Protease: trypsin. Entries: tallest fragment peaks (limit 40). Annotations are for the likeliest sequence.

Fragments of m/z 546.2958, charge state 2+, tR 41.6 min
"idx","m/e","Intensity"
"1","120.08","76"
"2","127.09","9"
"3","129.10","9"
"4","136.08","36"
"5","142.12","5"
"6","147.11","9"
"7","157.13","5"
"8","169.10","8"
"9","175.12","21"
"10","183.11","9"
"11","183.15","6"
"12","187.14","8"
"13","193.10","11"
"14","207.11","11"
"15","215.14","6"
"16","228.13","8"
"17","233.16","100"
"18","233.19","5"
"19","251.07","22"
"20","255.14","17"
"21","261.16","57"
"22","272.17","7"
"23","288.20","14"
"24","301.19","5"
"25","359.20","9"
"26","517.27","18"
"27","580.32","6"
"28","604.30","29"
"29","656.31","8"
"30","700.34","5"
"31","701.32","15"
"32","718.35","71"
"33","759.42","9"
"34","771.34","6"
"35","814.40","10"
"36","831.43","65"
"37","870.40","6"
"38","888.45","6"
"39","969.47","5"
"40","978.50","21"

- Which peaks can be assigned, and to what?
  175.12 -> y1; 272.17 -> y2; 359.20 -> y3; 517.27 -> y5; 604.30 -> y6; 718.35 -> y7; 831.43 -> y8; 978.50 -> y9; 261.16 -> b2; 255.14 -> y2-NH3; 700.34 -> y7-H2O; 701.32 -> y7-NH3; 814.40 -> y8-NH3; 233.16 -> a2; 228.13 -> internal-IN; 120.08 -> immonium F

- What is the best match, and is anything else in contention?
  IFINSGTSPR - 0.99

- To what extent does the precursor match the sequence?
  Since the calculated m/z is 546.2958, the error works out to -0.1 ppm.

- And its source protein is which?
  Mercuric reductase (GCM10007049_14180, A0A918PVP8, Echinicola pacifica), residues 139 to 148.

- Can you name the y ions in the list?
  y1, y2, y3, y5, y6, y7, y8 and y9.

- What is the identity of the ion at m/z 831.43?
  The signal at m/z 831.43 corresponds to y8, namely the last 8 residues (INSGTSPR), charge 1+.